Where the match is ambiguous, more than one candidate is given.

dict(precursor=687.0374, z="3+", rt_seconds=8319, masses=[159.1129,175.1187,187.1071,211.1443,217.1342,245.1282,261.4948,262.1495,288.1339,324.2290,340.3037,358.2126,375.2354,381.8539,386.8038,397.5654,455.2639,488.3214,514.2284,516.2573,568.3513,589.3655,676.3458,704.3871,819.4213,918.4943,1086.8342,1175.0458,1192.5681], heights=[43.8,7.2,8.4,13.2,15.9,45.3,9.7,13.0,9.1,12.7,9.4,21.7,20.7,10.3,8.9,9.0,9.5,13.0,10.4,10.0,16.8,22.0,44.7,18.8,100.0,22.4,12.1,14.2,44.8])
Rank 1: SVPFLPLLGGC[Carbamidomethyl]VDDTILSR [high]
PTMs: carbamidomethylation on C11; Monoisotopic mass: 2058.0820 Da; Precursor mass error: +4.1 ppm; Share of listed intensity explained: 73%; Cleavages seen: 10 of 18; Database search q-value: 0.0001; Protein match: Large ribosomal subunit protein uL10m (Mrpl10, Q3TBW2); Protein positions: 170-188; Measured neutral mass: 2058.090 Da; Order not fixed by the main ion series: S1-V2, P3-L8, G9-C11
Marked peaks: 175.1187 y1, 262.1495 y2, 375.2354 y3, 488.3214 y4, 589.3655 y5, 704.3871 y6, 819.4213 y7, 918.4943 y8, 1192.5681 y11, 187.1071 b2, 245.1282 y2-NH3, 358.2126 y3-NH3, 159.1129 a2, 211.1443 internal LP, 324.2290 internal LPL, 455.2639 internal PFLP, 568.3513 internal PFLPL

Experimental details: The sample material stems from Mus musculus. Recorded for this sample: strain: 4T1; tumor type: breast cancer; extract: membrane-enriched fraction. Protease for the digest: trypsin. Mass spectrometer: Q Exactive. Fragmentation method: HCD.